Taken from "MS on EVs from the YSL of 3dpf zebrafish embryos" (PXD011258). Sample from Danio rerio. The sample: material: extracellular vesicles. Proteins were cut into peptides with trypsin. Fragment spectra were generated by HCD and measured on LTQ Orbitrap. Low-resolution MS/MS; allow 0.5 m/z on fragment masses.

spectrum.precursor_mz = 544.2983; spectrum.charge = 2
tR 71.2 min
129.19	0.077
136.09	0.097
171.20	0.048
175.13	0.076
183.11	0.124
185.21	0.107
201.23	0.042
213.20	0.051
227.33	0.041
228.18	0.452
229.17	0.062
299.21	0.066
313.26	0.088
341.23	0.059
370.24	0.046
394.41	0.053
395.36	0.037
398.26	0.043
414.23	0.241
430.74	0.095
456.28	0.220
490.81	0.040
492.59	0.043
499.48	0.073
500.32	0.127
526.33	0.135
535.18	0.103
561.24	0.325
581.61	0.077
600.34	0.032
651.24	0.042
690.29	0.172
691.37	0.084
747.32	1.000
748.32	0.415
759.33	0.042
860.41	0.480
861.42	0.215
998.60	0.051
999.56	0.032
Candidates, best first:
* AGVLGEFPAAR 0.99
PTMs: none | Monoisotopic mass: 1086.5822 Da | Explained intensity: 73% | Bonds covered: 7 of 10 | Residues the ladder does not order: A1-G2, P8-A10
Assignments: b2 129.19; y1 175.13; b3 228.18; y3-H2O 299.21; a4 313.26; b4 341.23; a5 370.24; b5 398.26; y4 414.23; y8++ 430.74; p-H2O++ 535.18; y5 561.24; y6 690.29; y6 13C 691.37; y7 747.32; y7 13C 748.32; y8 860.41; y8 13C 861.42; y10-H2O 998.60